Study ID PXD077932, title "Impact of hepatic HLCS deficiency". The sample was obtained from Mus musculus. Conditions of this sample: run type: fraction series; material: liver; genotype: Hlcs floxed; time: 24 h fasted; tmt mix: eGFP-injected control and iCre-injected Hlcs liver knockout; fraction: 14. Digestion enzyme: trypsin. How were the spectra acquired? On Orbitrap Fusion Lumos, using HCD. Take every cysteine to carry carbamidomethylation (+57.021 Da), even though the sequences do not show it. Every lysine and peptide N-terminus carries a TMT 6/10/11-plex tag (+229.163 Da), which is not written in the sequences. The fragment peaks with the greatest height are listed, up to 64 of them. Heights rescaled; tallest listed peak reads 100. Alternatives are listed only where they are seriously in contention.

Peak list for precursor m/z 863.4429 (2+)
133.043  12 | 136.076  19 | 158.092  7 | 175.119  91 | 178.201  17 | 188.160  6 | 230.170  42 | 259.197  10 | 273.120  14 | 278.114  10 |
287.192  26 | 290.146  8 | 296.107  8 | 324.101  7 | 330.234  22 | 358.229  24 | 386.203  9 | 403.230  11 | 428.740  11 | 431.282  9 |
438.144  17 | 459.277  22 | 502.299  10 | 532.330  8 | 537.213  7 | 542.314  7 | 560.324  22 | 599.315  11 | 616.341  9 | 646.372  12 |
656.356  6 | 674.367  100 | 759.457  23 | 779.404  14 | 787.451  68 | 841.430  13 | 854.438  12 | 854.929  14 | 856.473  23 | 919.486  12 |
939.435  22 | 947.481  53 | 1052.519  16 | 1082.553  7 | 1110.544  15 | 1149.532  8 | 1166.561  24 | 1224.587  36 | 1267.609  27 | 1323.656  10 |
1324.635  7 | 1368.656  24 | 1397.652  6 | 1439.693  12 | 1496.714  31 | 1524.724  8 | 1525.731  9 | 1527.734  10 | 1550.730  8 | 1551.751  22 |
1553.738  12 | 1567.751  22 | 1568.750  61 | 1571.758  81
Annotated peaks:
y1 175.119
y2 290.146
y3 403.230
y4 502.299
y5 616.341
y6 779.404
y7 939.435
y8 1052.519
y9 1166.561
y10 1267.609
y11 1368.656
y12 1439.693
b1 287.192
b2 358.229
b3 459.277
b4 560.324
b5 674.367
b6 787.451
b7 947.481
b8 1110.544
b9 1224.587
b10 1323.656
y1-NH3 158.092
y2-NH3 273.120
y3-NH3 386.203
y5-NH3 599.315
y9-NH3 1149.532
b4-H2O 542.314
b5-H2O 656.356
a1 259.197
a2 330.234
a3 431.282
a4 532.330
a5 646.372
a6 759.457
a7 919.486
a8 1082.553
precursor-H2O^2 854.438
precursor-NH3^2 854.929
int(YN) 278.114
int(CY-CO) 296.107
int(CY) 324.101
int(CYN) 438.144
int(CYNV) 537.213
imm(C(cam)) 133.043
imm(Y) 136.076
tag ion 230.170
ID: GATTNICYNVLDR (firm, 99%)
Modified residues: only the fixed ones; Chemical formula: C70[13C]4H121N20[15N]O24S; Precursor neutral mass: 1724.871 Da; Order not shown by the fragments: none